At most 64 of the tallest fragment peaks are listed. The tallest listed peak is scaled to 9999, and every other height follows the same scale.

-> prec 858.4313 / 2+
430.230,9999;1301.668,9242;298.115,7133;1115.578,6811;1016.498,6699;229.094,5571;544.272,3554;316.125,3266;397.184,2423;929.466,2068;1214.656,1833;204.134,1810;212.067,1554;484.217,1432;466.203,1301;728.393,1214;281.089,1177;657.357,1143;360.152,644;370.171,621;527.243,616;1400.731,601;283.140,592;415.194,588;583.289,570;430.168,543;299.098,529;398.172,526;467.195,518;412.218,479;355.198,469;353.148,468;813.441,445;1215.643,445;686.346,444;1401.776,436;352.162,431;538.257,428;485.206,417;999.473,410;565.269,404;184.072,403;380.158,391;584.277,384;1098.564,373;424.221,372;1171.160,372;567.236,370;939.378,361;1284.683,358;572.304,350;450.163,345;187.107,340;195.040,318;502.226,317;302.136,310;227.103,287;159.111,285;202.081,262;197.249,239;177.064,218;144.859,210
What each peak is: 204.13 [y(2)] | 430.23 [y(4)] | 544.27 [y(5)] | 657.36 [y(6)] | 728.39 [y(7)] | 929.47 [y(9)] | 1016.50 [y(10)] | 1115.58 [y(11)] | 1301.67 [y(13)] | 1400.73 [y(14)] | 229.09 [b(2)] | 316.13 [b(3)] | 415.19 [b(4)] | 502.23 [b(5)] | 187.11 [y(2)-NH3] | 412.22 [y(4)-H2O] | 527.24 [y(5)-NH3] | 999.47 [y(10)-NH3] | 212.07 [b(2)-NH3] | 298.12 [b(3)-H2O] | 299.10 [b(3)-NH3] | 397.18 [b(4)-H2O] | 398.17 [b(4)-NH3] | 484.22 [b(5)-H2O] | 583.29 [b(6)-H2O] | 184.07 [int(NS-H2O)] | 202.08 [int(NS)] | 227.10 [int(PE)] | 360.15 [int(SSNA)]
Proposed peptide: NNSVSVVSSNALNPEGK
ID confidence: 0.99
Modifications: none
Chemical formula: C70H118N22O28
Mass error: -0.3 ppm
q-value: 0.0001
Protein: Zinc transporter foi-like (LOC113500116, A0A7E5W7W5)
Neutral mass: 1714.848 Da
Residues whose order the peaks leave open: S9-N10, P14-E15, G16-K17

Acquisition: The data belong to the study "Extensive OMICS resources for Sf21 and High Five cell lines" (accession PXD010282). The study's record names Spodoptera frugiperda and Trichoplusia ni. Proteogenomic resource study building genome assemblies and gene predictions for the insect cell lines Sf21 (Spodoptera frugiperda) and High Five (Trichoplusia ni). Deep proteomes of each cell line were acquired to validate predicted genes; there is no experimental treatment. Sample conditions: strain: High Five; material: cells; extract: tryptic peptides, high pH reversed-phase prefractionated; method: MaxQuant Andromeda peak list, HCD FTMS. Protease used: trypsin. Peaks come from MaxQuant's processed lists, in which most multiply charged fragments are given as 1+.